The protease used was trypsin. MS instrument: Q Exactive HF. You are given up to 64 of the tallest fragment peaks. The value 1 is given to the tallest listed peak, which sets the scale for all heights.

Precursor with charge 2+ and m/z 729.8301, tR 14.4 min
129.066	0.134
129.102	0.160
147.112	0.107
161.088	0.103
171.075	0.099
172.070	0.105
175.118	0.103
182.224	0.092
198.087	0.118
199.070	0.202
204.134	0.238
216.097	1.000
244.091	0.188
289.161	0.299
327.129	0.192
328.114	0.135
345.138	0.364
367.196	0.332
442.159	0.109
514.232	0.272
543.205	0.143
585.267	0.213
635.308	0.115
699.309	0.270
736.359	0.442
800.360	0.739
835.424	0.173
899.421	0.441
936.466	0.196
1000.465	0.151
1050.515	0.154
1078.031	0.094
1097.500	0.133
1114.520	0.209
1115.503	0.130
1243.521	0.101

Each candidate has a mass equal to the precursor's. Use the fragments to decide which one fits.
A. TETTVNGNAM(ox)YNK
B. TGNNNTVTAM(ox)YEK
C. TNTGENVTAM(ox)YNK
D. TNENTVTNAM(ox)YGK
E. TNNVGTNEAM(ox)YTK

Chosen: D (TNENTVTNAM(ox)YGK). Count of matched b and y ions: 1 for A, 1 for B, 2 for C, 12 for D and 2 for E.

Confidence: almost certain
Peak annotations: b2 at 216.097, y7 at 800.360, y7-CH4SO at 736.359, y8 at 899.421, b3 at 345.138, y3 at 367.196, y4 at 514.232, y6 at 699.309, y2 at 204.134, y5 at 585.267, y10 at 1114.520, b2-NH3 at 199.070, b3-H2O at 327.129, int(NE) at 244.091, y8-CH4SO at 835.424, y1-H2O at 129.102, y10-CH4SO at 1050.515, y9 at 1000.465, b5-NH3 at 543.205, b3-NH3 at 328.114, y10-NH3 at 1097.500, b2-H2O at 198.087, y6-CH4SO at 635.308, b4-NH3 at 442.159, y1 at 147.112